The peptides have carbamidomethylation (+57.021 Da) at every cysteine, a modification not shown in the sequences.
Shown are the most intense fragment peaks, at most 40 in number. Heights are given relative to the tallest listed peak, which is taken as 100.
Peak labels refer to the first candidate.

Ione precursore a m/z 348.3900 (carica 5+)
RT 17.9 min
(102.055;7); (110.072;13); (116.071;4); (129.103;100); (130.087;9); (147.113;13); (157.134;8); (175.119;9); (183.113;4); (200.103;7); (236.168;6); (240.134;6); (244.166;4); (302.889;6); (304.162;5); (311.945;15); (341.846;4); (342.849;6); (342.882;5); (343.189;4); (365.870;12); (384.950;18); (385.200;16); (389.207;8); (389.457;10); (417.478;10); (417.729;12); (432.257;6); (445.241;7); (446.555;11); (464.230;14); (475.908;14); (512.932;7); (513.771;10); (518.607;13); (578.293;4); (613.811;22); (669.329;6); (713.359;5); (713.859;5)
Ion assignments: y1 at 175.119, y2 at 304.162, y3 at 432.257, y7^2+ at 445.241, y8^2+ at 513.771, y8^3+ at 342.849, y9^2+ at 578.293, y10^2+ at 613.811, y12^2+ at 713.359, y12^3+ at 475.908, y13^3+ at 518.607, y11-17^2+ at 669.329, a2 at 157.134, E immonium at 102.055, H immonium at 110.072, y12^2+ iso1 at 713.859
First choice: ALKAQAEHAEKEKER - very high, 99%
Formula: C73H124N24O25
Bonds covered: 9 of 14
Species: Homo sapiens

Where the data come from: Sample from Homo sapiens. Recorded for this sample: strain: K562; material: cytoplasmic fraction; extract: total protein; method: nanoLC-MS/MS Q Exactive Plus, data-dependent. Digestion protease: trypsin. Spectra were acquired by HCD fragmentation.